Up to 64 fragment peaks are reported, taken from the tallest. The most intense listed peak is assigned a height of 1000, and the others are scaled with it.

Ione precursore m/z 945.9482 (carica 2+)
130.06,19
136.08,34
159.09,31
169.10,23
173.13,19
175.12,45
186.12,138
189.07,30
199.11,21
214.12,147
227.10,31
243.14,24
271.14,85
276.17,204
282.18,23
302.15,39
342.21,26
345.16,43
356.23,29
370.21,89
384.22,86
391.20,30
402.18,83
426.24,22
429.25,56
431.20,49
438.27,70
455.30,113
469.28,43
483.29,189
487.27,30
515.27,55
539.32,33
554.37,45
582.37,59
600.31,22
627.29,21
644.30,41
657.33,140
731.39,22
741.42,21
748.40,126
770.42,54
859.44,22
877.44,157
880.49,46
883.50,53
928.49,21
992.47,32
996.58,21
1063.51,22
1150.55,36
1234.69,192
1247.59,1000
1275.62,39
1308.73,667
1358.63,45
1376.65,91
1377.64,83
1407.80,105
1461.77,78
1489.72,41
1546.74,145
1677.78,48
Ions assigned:
* 175.12 = y1
* 276.17 = y2
* 391.20 = y3
* 748.40 = y6
* 877.44 = y7
* 992.47 = y8
* 1063.51 = y9
* 1150.55 = y10
* 1247.59 = y11
* 1376.65 = y12
* 1489.72 = y13
* 1546.74 = y14
* 1677.78 = y15
* 214.12 = b2
* 345.16 = b3
* 402.18 = b4
* 515.27 = b5
* 644.30 = b6
* 859.44 = y7-H2O
* 1358.63 = y12-H2O
* 627.29 = b6-NH3
* 186.12 = a2
* 487.27 = a5
* 189.07 = int. MG
* 199.11 = int. EP-CO
* 227.10 = int. EP
* 243.14 = int. LE
* 302.15 = int. MGL
* 431.20 = int. MGLE
* 1377.64 = y12 iso1
Rank 1: NVMGLEPSADEPFIDTR (confidence 99%)
Calculated monoisotopic mass: 1889.8829 Da | Mass error: -0.6 ppm | Bonds covered: 13 of 16 | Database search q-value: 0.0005 | Residues the ladder does not order: N1-V2, P12-I14

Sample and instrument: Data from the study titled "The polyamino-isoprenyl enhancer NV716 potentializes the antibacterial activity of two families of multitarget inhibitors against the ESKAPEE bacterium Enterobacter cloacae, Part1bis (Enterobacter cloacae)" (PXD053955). Organism: Enterobacter cloacae. Sample conditions: strain: ATCC 23355; material: cell lysate; extract: streptavidin enrichment of click-labelled proteins. Proteins were digested with trypsin. Source instrument: Q Exactive Plus. Multiply charged fragments may be listed at their singly charged m/z, since the data were charge-deconvoluted.